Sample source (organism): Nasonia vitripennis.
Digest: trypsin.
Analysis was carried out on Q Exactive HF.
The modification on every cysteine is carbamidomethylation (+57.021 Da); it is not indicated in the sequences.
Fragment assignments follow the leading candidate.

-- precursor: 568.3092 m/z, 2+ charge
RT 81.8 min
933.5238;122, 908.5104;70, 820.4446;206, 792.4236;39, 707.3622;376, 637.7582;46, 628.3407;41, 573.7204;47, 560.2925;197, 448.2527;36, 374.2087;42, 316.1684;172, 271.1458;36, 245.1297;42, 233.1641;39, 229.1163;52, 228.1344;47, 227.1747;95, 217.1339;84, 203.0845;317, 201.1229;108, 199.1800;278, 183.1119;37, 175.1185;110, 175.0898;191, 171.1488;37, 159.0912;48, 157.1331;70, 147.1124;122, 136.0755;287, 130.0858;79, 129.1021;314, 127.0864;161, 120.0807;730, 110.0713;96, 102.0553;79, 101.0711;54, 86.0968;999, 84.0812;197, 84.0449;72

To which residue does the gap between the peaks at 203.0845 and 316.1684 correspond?
The gap amounts to 113.0839; the matching residue is leucine or isoleucine (L/I) at residue mass 113.0841.

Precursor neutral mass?
The neutral mass is 1134.604 Da, from (m/z − 1.00728) × 2.

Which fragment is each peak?
175.1185  y1
560.2925  y4
707.3622  y5
820.4446  y6
933.5238  y7
203.0845  b2
316.1684  b3
175.0898  a2
199.1800  int(LL-CO)
227.1747  int(LL)
245.1297  int(ML)
84.0449  Imm-Q-NH3
86.0968  Imm-L/I
101.0711  Imm-Q
120.0807  Imm-F
159.0912  Imm-W

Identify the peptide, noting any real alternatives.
{"AMLLFWQAR": "99%"}

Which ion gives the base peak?
The ion observed at m/z 86.0968 is Imm-L/I. It represents the immonium ion of leucine or isoleucine.

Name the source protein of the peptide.
GH16 domain-containing protein (A0A7M7QCM7), residues 318 to 326 (shared; other genes: 1).